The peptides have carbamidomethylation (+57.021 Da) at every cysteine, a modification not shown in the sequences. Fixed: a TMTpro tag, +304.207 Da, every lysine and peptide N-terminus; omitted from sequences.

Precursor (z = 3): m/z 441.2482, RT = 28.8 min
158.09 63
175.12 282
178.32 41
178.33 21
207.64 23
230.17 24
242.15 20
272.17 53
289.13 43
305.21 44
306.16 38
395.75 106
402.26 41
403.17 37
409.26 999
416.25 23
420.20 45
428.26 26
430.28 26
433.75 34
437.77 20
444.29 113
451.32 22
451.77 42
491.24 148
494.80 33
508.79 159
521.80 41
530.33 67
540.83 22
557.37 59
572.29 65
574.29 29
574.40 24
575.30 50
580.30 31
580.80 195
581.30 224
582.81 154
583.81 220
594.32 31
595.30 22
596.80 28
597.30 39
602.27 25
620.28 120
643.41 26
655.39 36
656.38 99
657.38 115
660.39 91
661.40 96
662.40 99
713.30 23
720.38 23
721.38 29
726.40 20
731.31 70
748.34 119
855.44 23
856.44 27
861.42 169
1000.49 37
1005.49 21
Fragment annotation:
y_1: 175.12
y_2: 306.16
y_3: 420.20
y_4: 491.24
y_5: 620.28
y_6: 748.34
y_7: 861.42
b_2: 574.40
b_4^2+: 416.25
b_5^2+: 451.77
b_6^2+: 508.79
y_1-17: 158.09
y_2-17: 289.13
y_3-17: 403.17
y_5-18: 602.27
y_6-17: 731.31
b_2-17: 557.37
tag ion: 305.21
Peptide: RLQEANMR
Posterior probability: 0.99
Not ruled out: none in contention
Modifications: only the fixed ones
Formula: C48[13C]7H97N17[15N]2O16S
Explained intensity: 30%
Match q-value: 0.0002
Observed mass: 1320.723 Da
Order taken from the database: none

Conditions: Sample origin: Homo sapiens. The protease used was trypsin. Spectra were recorded on Orbitrap Fusion Lumos using HCD fragmentation.